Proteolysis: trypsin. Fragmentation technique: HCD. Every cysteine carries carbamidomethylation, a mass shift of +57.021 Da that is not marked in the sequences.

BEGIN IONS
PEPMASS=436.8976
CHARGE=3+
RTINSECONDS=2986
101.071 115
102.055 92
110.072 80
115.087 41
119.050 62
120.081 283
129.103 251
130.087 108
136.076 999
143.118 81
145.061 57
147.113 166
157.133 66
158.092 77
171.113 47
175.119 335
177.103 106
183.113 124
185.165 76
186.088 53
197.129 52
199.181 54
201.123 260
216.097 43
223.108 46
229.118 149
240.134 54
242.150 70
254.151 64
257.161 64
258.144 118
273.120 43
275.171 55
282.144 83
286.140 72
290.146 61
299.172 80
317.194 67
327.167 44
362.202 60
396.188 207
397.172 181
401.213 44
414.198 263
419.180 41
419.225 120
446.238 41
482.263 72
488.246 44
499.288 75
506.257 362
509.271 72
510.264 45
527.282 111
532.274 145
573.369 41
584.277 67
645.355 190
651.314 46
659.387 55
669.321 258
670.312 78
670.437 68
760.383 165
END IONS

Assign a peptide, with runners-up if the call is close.
QGIDILYSGSQK
Confidence: 99%

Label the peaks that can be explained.
a1 101.071 | y1-18 129.103 | y1-17 130.087 | immonium Y 136.076 | GI-28 internal 143.118 | SG internal 145.061 | y1 147.113 | a2 158.092 | GI internal 171.113 | b2 186.088 | ID-28 internal 201.123 | SQ internal 216.097 | ID internal 229.118 | y2-18 257.161 | y2-17 258.144 | GSQ internal 273.120 | y2 275.171 | b3-17 282.144 | GID internal 286.140 | b3 299.172 | y3 362.202 | b4-18 396.188 | b4-17 397.172 | y4-18 401.213 | b4 414.198 | y4 419.225 | y5-18 488.246 | a5 499.288 | y5 506.257 | b5-18 509.271 | b5 527.282 | y6-18 651.314 | y6 669.321

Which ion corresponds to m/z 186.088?
Ion b2 is the peak at m/z 186.088: the first 2 residues (QG), charge 1+.

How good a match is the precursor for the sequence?
m/z calculated: 436.8980. Resulting error: -0.9 ppm.

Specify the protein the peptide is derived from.
Alanine--glyoxylate aminotransferase (AGXT, P21549), residues 198 to 209.